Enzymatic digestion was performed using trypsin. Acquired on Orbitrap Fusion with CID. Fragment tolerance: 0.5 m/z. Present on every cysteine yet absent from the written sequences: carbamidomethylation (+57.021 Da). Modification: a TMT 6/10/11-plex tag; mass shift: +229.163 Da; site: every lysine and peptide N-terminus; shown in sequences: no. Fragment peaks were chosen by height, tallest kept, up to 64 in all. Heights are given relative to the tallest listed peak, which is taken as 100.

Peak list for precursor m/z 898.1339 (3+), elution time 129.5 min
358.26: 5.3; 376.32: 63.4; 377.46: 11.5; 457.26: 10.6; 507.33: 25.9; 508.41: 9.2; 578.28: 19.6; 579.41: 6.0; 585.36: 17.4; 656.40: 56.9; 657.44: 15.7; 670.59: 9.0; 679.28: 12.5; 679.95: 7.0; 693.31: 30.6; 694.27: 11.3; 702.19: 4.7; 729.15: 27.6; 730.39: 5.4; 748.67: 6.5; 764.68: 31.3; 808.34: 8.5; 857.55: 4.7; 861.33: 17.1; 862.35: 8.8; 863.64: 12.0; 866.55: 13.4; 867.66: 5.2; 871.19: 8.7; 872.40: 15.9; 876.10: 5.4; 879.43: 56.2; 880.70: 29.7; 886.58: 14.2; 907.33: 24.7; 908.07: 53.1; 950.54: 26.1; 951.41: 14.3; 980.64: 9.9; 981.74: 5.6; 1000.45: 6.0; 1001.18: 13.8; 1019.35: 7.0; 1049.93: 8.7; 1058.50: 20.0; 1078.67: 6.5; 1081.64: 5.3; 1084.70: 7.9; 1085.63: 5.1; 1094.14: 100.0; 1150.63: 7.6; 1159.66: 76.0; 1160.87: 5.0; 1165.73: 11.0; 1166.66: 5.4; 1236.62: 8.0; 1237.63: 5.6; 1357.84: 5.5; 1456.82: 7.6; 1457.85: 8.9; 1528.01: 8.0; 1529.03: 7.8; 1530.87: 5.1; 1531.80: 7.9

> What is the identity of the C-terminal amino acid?
Lysine (K)

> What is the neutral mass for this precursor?
From (m/z − 1.00728) × 3 we get 2691.380 Da.

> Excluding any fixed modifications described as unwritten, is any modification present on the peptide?
Yes, it is modified: oxidation on M10.

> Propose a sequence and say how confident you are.
GAVQAPLNTM(ox)EVASQAWDAMK
Estimated probability: 0.99

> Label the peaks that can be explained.
mz,ion
376.32,y1
377.46,y1 isotope
457.26,b3
507.33,y2
508.41,y2 isotope
578.28,y3
579.41,y3 isotope
585.36,b4
656.40,b5
657.44,b5 isotope
670.59,b11-H2O++
679.28,b11++
693.31,y4
694.27,y4 isotope
729.15,b12++
764.68,b13++
808.34,b14++
866.55,b7
867.66,b7 isotope
872.40,b15++
879.43,y5
907.33,b16++
950.54,y6
951.41,y6 isotope
980.64,b8
981.74,b8 isotope
1000.45,b17++
1058.50,b18++
1078.67,y7
1081.64,b9
1084.70,b19-H2O++
1165.73,y8
1166.66,y8 isotope
1236.62,y9
1237.63,y9 isotope
1357.84,b11
1456.82,b12

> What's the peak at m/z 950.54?
m/z 950.54 corresponds to y6, i.e. the last 6 residues (AWDAMK), charge 1+.

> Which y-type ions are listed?
y1, y2, y3, y4, y5, y6, y7, y8 and y9.

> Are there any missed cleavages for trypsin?
No, none.

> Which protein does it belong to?
Formimidoyltransferase-cyclodeaminase (PAPYR_10839, A0ABQ8U6W1), residues 438 to 458.